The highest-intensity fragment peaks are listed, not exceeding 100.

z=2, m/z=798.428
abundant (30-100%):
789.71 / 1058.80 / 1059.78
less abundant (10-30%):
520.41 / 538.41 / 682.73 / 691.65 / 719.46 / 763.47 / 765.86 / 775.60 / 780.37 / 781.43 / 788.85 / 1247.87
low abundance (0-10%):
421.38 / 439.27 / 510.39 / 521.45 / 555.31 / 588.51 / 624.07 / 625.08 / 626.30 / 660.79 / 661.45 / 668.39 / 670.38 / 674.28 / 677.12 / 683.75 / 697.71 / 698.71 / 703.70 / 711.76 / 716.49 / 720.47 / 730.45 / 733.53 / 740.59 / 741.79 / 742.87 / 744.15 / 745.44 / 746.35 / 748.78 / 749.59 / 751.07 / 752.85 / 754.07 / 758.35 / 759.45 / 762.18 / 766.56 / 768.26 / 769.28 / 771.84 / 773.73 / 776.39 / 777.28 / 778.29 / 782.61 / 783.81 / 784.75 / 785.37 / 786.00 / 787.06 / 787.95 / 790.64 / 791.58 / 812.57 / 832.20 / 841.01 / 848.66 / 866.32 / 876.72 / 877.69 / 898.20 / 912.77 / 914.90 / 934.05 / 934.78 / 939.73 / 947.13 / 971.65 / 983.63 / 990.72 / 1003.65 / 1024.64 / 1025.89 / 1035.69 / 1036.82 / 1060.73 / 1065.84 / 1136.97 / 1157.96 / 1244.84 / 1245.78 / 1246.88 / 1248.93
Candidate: VDHSVPIEITVGAMK (confidence 0.99)
PTMs: none
Formula: C70H118N18O22S
Monoisotopic mass: 1594.8389 Da
Intensity explained: 42%
Bonds covered: 8 of 14
Ion assignments:
b4-H2O	421.38
b5-H2O	520.41
b5-H2O+i	521.45
b5	538.41
y6-H2O	588.51
y13-H2O²⁺	682.73
y13²⁺	691.65
y7	719.46
precursor-H2O²⁺	789.71
y8	848.66
b8	877.69
b9	990.72
y10	1058.80
y10+i	1059.78
y11	1157.96
y12	1244.84
y12+i	1245.78
b12	1247.87
b12+i	1248.93

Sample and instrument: The sample was taken from Selaginella moellendorffii. Sample details: run type: fraction series; material: green tissue; extract: native protein extract, size exclusion chromatography; fraction: SEC fraction 26. Digested with trypsin. Instrument of acquisition: Orbitrap Fusion Lumos. Fragments were measured at unit resolution, so match them within 0.5 m/z.